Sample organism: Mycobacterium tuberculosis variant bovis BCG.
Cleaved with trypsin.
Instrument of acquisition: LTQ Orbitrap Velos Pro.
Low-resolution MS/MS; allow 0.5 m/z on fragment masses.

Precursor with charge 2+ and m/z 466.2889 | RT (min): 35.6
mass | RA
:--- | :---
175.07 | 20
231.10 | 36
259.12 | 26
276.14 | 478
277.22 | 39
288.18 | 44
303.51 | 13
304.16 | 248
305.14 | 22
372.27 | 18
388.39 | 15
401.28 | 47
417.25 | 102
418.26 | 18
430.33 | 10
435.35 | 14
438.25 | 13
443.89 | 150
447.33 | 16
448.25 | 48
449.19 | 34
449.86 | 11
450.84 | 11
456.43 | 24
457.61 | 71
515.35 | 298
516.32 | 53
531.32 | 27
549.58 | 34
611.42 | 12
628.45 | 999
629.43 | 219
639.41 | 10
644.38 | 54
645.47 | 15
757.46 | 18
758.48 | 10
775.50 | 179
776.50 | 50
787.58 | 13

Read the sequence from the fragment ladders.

Precursor (2+) at m/z 466.2889: neutral mass 930.563 Da.

y series, C-terminal residue first, counted from water plus a proton (19.018):
y1 175.07: +156.05 = R
y2 288.18: +113.11 = L/I
y3 401.28: +113.10 = L/I
y4 515.35: +114.07 = N
y5 628.45: +113.10 = L/I
y6 775.50: +147.05 = F
From the final y ion to the full peptide (MH+): 156.07 = V with the terminal +57.02

Stepping through the b ions from the N-terminus, beginning from a proton (1.007):
b2 304.16: +303.15 = possibly F + R, or M(+15.99) + R
b3 417.25: +113.09 = L/I
b4 531.32: +114.07 = N
b5 644.38: +113.06 = L/I
Subtract the last b ion from the whole peptide (MH+, less water): 269.18 = possibly L/I + R

The matching peptide is [Carbamidomethyl]-VFLNLLR; 930.565 Da is its calculated mass. The steps do not tell L from I, so the letters chosen there are not shown by the ladders.

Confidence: highly likely, 85%
Fragment matches: 628.45 [y5]; 276.14 [a2]; 515.35 [y4]; 304.16 [b2]; 629.43 [y5 isotope]; 775.50 [y6]; 417.25 [b3]; 644.38 [b5]; 516.32 [y4 isotope]; 776.50 [y6 isotope]; 401.28 [y3]; 288.18 [y2]; 531.32 [b4]; 175.07 [y1]; 418.26 [b3 isotope]; 645.47 [b5 isotope]